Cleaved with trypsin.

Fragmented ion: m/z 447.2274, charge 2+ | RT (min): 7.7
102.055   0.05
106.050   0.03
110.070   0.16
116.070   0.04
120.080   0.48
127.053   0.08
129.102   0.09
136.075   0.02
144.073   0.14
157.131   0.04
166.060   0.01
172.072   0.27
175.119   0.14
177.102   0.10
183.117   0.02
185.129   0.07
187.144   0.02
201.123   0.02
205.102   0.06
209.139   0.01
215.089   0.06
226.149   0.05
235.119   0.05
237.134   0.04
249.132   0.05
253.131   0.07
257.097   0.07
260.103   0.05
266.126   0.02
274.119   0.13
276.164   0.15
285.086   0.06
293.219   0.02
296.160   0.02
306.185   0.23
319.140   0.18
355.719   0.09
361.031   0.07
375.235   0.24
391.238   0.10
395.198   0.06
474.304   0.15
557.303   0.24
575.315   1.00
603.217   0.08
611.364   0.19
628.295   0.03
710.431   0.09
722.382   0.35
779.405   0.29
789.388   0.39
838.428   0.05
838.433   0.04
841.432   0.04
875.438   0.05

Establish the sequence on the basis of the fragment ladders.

At charge 2+, a precursor m/z of 447.2274 gives a neutral mass of 892.440 Da.

Reading the y ions from the C-terminus, with water plus a proton (19.018) as the start:
y1 175.119: +156.101 = R
y2 276.164: +101.045 = T
y3 375.235: +99.071 = V
y5 575.315: +200.080 = a mass that would fit A + E, or C + P
y6 722.382: +147.067 = F
y7 779.405: +57.023 = G
Beyond the last y ion, up to the whole peptide (MH+): 114.04 = N

With a proton (1.007) as the starting point, the b ladder from the N-terminus reads:
b2 172.072: +171.065 = a mass that would fit G + N
b3 319.140: +147.068 = F

These singly charged ions give only part of the sequence: NGF[200.080 Da]VTR.

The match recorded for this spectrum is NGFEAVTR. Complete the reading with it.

Gap 200.080 -> EA (200.080)
Total: 892.440 Da calculated, 892.440 Da from the precursor.

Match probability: 99%
Peak identities:
102.06 → imm(E)
120.08 → imm(F)
172.07 → b2
175.12 → y1
201.12 → int(VT)
276.16 → y2
319.14 → b3
375.24 → y3
557.30 → y5-H2O
575.32 → y5
722.38 → y6
779.41 → y7